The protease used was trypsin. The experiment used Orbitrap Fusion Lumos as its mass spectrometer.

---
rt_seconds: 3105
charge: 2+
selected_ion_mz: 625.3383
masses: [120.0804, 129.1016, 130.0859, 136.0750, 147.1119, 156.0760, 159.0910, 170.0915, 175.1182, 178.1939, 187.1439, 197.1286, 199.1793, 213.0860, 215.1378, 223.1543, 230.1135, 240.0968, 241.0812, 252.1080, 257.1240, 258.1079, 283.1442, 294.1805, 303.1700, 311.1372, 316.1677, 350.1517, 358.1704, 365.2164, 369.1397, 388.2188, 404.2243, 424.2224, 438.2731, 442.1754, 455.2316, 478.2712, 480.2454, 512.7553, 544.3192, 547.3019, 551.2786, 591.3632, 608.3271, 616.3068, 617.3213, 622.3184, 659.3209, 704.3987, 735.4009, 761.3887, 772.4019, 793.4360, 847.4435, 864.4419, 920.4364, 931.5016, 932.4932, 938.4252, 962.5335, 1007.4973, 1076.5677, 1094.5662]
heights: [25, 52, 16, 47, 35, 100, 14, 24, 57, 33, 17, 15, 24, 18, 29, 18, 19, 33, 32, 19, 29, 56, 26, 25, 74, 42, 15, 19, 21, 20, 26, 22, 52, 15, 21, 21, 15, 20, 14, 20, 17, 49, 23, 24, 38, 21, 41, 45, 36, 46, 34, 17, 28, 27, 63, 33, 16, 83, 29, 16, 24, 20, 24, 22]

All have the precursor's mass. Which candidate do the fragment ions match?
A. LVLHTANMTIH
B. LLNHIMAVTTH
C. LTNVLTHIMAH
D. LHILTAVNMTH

Answer: B
Tally of matched b and y ions: 1 for A, 9 for B, 2 for C and 2 for D.

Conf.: secure, 99%
Ion assignments: y1 at 156.0760 | y6 at 659.3209 | y2 at 257.1240 | y7 at 772.4019 | b7 at 793.4360 | a2 at 199.1793 | b5 at 591.3632 | b7-H2O 2+ at 388.2188 | y3 at 358.1704 | b4 at 478.2712 | int. IMA at 316.1677 | y8 2+ at 455.2316